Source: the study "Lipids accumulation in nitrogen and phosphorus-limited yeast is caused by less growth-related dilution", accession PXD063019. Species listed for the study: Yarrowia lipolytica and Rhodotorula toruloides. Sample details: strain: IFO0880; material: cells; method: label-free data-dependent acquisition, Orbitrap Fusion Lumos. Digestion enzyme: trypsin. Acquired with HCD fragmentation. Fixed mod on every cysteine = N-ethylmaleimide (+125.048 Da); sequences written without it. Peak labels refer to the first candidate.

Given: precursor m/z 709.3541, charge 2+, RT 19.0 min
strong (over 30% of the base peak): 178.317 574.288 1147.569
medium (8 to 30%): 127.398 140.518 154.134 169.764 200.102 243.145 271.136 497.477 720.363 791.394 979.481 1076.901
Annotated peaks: 1147.57 [y13], 574.29 [y13^2+], 979.48 [y11], 200.10 [b3], 720.36 [y8], 791.39 [y9], 243.15 [a4], 271.14 [b4]
Possible peptides: {"AAGAPASTASTSAAAGR": "highly likely"}
PTMs: none | Calculated mass: 1416.6957 Da | Precursor mass error: -1.5 ppm | Share of listed intensity explained: 74% | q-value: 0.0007 | Residues the ladder does not order: A1-G3, P5-A6, S7-T8, S10-R17